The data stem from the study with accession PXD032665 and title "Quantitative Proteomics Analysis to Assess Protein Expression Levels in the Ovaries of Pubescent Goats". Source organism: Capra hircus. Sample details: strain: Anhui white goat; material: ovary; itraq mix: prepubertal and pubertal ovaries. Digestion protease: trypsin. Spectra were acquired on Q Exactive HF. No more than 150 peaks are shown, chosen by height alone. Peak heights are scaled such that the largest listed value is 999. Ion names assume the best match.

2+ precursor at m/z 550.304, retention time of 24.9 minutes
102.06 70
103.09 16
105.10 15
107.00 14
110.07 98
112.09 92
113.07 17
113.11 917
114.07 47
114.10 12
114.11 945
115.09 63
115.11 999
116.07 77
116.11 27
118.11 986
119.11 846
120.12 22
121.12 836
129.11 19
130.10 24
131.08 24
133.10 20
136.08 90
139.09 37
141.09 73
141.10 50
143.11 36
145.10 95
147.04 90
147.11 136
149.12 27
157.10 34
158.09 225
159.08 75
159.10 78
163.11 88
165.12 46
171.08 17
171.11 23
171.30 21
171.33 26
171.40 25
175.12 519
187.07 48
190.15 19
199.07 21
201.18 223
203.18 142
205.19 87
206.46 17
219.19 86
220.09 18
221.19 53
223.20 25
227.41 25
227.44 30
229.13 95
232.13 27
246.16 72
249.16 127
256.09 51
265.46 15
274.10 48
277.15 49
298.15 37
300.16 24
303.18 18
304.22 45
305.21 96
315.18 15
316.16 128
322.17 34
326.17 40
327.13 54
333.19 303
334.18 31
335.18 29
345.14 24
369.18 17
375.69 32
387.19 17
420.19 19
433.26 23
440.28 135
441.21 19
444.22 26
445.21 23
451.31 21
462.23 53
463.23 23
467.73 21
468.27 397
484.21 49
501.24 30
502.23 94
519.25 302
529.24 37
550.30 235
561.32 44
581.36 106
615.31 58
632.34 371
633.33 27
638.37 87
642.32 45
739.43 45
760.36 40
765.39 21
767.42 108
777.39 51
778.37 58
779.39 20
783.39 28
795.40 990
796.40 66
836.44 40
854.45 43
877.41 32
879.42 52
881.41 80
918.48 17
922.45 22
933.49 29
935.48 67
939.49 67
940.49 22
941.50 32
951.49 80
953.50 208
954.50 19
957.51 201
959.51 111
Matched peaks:
y1: 175.12
y2: 246.16
y3: 333.19
y4: 462.23
y5: 519.25
y6: 632.34
b1: 468.27
b2: 581.36
b3: 638.37
b4: 767.42
b5: 854.45
y1-NH3: 158.09
y2-NH3: 229.13
y3-H2O: 315.18
y3-NH3: 316.16
y4-H2O: 444.22
y4-NH3: 445.21
y5-H2O: 501.24
y5-NH3: 502.23
y6-NH3: 615.31
b5-H2O: 836.44
a1: 440.28
a4: 739.43
p²⁺: 550.30
internal-GES-H2O: 256.09
internal-GES: 274.10
internal-IGE: 300.16
internal-GESA: 345.14
imm(E): 102.06
imm(R-NH3): 112.09
imm(R): 129.11
imm(Y): 136.08
reporter ion: 113.11
reporter ion: 114.10
reporter ion: 114.11
reporter ion: 115.11
reporter ion: 116.11
reporter ion: 118.11
reporter ion: 119.11
reporter ion: 120.12
reporter ion: 121.12
y4+i: 463.23
Plausible peptides:
  (itraq8)-YIGESAR	99%
PTMs: an iTRAQ 8-plex tag on the N-terminus
Theoretical neutral mass: 1098.5976 Da
Explained intensity: 64%
Bonds covered: 6 of 6
Protein match: Proteasome 26S subunit, ATPase 6 (PSMC6, A0A8C2PIN2)
Residues: 221-227
Taxon: Capra hircus